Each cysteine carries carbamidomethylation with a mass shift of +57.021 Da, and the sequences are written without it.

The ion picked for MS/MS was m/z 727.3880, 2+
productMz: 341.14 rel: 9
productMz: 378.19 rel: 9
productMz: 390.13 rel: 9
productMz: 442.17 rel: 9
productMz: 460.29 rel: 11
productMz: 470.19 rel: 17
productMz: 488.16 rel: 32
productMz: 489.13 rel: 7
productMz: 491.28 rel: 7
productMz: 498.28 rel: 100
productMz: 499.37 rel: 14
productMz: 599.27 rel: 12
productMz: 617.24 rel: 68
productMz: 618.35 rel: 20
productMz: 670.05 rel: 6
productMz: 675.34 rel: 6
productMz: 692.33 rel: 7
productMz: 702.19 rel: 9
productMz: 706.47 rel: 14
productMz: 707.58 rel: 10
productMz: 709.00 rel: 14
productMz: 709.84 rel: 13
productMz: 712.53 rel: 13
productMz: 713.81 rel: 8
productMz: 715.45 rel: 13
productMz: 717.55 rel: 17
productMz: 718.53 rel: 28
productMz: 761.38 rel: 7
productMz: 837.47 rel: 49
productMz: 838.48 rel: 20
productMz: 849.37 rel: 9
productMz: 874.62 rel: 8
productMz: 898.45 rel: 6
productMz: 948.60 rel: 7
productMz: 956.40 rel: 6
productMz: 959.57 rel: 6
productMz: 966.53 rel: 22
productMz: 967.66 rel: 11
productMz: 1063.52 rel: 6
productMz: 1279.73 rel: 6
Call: (-17.03)-QQTFELPEPLLR - 90%
Modifications: cyclisation to pyroglutamate on the N-terminus
Formula: C67H104N16O20
Calculated monoisotopic mass: 1452.7613 Da
Observed mass: 1452.761 Da
Residues whose order the peaks leave open: Q1-T3, L6-E8, P9-L11
Peak assignments: 341.14 is b3, 470.19 is b4-18, 488.16 is b4, 489.13 is b4 iso1, 498.28 is y4, 499.37 is y4 iso1, 599.27 is b5-18, 617.24 is b5, 618.35 is b5 iso1, 706.47 is y6-18, 718.53 is precursor-18^2, 837.47 is y7, 838.48 is y7 iso1, 948.60 is y8-18, 956.40 is b8, 966.53 is y8, 967.66 is y8 iso1, 1279.73 is b11

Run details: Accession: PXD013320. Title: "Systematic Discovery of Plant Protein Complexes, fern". Sample source (organism): Ceratopteris richardii. The sample: run type: fraction series; material: frond extract; extract: native extract, size exclusion chromatography. Proteins were cut into peptides with trypsin. The instrument in this experiment was Orbitrap Fusion. Fragments were measured at unit resolution, so match them within 0.5 m/z.